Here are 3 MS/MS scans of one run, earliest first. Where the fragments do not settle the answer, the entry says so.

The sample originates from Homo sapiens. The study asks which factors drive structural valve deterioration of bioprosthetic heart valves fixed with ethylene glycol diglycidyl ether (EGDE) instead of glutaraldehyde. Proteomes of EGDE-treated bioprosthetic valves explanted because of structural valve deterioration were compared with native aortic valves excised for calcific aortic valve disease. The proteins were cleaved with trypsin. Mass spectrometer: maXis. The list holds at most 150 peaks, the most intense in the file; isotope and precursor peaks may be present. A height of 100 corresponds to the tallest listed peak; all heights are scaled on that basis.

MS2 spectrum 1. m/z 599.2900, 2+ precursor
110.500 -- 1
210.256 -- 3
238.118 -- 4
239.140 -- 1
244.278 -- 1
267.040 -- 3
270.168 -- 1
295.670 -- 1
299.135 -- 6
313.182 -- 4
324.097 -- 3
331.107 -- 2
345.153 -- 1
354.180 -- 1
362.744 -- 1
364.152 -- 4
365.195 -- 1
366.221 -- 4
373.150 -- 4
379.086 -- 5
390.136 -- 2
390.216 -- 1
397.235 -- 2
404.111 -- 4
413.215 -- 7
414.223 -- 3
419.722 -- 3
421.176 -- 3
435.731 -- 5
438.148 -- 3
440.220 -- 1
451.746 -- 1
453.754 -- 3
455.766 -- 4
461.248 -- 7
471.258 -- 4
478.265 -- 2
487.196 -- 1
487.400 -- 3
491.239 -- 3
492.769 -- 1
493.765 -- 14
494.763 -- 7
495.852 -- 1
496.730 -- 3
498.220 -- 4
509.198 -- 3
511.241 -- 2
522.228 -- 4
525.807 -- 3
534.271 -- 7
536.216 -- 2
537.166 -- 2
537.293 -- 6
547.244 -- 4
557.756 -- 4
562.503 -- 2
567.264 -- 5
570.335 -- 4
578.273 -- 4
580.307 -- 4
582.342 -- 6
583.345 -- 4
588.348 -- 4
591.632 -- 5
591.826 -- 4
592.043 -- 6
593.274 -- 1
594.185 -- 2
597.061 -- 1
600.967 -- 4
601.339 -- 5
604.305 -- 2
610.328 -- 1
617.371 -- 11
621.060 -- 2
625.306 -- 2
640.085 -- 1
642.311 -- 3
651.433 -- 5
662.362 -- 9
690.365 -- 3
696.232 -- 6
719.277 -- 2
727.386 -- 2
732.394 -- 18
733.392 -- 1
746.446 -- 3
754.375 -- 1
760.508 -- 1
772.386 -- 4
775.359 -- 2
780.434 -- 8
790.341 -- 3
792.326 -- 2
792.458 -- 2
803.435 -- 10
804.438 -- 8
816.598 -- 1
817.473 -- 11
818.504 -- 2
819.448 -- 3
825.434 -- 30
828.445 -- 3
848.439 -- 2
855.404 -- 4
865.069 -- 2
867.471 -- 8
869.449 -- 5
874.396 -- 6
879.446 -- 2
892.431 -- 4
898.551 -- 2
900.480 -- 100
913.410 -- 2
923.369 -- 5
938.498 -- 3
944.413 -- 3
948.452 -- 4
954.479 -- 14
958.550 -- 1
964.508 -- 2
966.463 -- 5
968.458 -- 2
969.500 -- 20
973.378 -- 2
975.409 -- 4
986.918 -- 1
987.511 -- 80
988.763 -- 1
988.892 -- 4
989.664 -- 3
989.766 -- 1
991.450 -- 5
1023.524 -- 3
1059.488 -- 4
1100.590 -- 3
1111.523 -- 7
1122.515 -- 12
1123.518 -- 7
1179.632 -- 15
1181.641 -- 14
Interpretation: (+57.02)-WEYC(+57.02)NLKK
Confidence: 0.40
Other contenders: none found
Observed mass: 1196.565 Da
Peak annotations: a2 = 345.153, b2 = 373.150, y6(2+) = 413.215, b3 = 536.216, y5 = 662.362, b4 = 696.232, y6 = 825.434, b6 = 923.369, y7 = 954.479

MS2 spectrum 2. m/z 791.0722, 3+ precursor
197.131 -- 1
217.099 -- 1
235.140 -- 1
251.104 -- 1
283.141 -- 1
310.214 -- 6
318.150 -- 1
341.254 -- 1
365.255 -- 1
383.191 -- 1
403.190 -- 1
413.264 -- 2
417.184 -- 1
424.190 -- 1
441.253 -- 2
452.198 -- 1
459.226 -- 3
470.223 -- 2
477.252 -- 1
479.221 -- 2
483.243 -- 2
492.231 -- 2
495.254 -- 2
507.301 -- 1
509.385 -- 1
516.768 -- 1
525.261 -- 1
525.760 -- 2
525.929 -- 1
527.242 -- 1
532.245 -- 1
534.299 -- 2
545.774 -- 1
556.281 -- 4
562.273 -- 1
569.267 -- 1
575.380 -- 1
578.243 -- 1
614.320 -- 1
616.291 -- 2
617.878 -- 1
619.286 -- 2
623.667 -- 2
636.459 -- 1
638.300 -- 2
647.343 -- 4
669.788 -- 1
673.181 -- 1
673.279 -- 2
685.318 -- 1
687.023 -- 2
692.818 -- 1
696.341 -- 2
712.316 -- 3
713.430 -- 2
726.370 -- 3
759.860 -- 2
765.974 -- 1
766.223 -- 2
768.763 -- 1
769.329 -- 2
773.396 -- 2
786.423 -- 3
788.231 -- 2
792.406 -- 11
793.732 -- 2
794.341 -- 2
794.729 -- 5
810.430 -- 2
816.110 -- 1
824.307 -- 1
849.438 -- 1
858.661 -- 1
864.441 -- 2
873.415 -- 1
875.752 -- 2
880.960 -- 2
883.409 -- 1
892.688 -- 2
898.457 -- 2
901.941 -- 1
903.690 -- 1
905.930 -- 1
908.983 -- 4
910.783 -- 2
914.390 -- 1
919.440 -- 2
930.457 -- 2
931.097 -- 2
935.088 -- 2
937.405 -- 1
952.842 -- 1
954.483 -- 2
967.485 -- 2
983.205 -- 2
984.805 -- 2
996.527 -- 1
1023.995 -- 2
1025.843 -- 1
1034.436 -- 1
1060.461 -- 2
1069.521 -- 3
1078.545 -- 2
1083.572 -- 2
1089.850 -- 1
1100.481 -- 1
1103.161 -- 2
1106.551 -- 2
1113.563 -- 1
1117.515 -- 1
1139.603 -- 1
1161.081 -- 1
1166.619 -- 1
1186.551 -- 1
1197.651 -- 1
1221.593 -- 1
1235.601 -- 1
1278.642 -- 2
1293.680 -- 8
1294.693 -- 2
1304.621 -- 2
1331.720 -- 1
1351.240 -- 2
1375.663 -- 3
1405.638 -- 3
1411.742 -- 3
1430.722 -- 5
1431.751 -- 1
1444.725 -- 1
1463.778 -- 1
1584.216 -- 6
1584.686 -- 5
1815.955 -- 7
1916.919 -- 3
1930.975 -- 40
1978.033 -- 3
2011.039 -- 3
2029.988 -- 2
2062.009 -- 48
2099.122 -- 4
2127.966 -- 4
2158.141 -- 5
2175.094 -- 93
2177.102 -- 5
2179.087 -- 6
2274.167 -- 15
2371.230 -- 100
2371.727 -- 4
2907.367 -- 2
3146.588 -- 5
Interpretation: no peptide assigned
Observed mass: 2370.195 Da

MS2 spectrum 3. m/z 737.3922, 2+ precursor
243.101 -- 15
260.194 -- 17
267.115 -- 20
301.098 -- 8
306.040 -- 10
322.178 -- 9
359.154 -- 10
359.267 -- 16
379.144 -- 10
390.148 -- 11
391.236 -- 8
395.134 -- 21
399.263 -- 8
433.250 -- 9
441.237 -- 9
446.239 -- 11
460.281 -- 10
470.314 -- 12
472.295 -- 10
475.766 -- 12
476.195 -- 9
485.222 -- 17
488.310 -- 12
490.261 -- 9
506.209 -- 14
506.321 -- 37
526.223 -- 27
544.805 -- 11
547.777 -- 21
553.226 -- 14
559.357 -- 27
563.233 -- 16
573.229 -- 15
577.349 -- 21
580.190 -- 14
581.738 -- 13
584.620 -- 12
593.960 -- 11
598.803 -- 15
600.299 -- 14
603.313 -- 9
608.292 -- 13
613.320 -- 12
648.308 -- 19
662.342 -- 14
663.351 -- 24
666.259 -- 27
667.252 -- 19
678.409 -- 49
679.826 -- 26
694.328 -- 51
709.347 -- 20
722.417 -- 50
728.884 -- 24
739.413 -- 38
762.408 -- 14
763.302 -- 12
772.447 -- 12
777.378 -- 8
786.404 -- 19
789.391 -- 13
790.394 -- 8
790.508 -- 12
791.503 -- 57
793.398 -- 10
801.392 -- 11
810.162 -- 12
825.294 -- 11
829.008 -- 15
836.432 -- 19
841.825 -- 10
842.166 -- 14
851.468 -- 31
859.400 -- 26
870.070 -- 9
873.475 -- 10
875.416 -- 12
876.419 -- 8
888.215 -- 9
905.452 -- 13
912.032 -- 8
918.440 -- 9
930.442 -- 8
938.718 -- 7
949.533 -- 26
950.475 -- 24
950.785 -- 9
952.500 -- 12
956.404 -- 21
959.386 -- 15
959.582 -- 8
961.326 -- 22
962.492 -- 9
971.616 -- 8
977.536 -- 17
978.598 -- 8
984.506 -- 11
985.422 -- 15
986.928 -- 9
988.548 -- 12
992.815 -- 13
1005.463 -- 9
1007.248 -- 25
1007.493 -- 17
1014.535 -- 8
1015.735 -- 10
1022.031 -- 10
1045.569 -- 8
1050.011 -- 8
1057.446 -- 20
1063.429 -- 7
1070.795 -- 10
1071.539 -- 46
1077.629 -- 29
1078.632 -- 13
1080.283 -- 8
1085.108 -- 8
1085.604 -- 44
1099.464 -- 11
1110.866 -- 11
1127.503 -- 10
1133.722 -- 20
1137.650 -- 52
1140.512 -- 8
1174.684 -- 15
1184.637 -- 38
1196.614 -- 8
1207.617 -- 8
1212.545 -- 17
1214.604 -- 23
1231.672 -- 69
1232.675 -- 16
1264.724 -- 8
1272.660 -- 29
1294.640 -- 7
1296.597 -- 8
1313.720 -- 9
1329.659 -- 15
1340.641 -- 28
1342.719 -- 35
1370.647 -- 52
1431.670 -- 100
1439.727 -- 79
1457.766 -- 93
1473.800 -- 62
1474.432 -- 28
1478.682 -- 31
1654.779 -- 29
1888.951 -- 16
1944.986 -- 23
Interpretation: NQGNT(-18.01)WLTAFVLK
Confidence: 0.35
Other contenders: none found
Observed mass: 1472.770 Da
Peak annotations: y2 = 260.194, y3 = 359.267, b6-NH3 = 666.259, y6 = 678.409, precursor-NH3(2+) = 728.884, y7 = 791.503, y8-H2O = 959.582, y10 = 1174.684, b11 = 1214.604, y11 = 1231.672, y11 iso1 = 1232.675, y12-NH3 = 1342.719